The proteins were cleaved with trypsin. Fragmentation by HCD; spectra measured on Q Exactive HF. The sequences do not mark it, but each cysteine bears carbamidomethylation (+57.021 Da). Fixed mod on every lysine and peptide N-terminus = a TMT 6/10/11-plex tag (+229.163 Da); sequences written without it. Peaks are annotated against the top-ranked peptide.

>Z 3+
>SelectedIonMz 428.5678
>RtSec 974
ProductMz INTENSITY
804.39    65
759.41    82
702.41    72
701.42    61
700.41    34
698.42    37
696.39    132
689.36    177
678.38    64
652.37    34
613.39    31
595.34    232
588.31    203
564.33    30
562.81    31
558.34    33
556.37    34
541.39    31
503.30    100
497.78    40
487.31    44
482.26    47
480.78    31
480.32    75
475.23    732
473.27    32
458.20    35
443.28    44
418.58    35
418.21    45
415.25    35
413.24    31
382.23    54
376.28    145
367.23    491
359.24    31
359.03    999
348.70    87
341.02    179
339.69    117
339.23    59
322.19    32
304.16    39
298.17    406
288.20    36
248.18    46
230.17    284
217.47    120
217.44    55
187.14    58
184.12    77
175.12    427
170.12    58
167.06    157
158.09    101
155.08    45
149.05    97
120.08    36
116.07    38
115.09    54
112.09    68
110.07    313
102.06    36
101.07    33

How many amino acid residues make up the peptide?
It has 9 residues.

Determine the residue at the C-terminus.
Arginine, R.

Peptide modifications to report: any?
None to report.

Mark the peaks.
175.12 y1; 304.16 y2; 418.21 y3; 475.23 y4; 588.31 y5; 689.36 y6; 804.39 y7; 367.23 b1; 184.12 b1++; 480.32 b2; 595.34 b3; 298.17 b3++; 696.39 b4; 348.70 b4++; 158.09 y1-NH3; 458.20 y4-NH3; 678.38 b4-H2O; 339.69 b4-H2O++; 482.26 b7-NH3++; 339.23 a1; 102.06 imm(E); 110.07 imm(H); 112.09 imm(R-NH3); 230.17 cleaved tag

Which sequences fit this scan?
HLDTIGNER
Match confidence: 0.99

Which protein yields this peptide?
ATP-dependent RNA helicase (Ddx31, A6JTQ2), residues 57 to 65.

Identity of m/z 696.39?
The peak at m/z 696.39 comes from b4, that is, the first 4 residues (HLDT), charge 1+.

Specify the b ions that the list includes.
b1, b2, b3 and b4.

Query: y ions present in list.
y1, y2, y3, y4, y5, y6 and y7.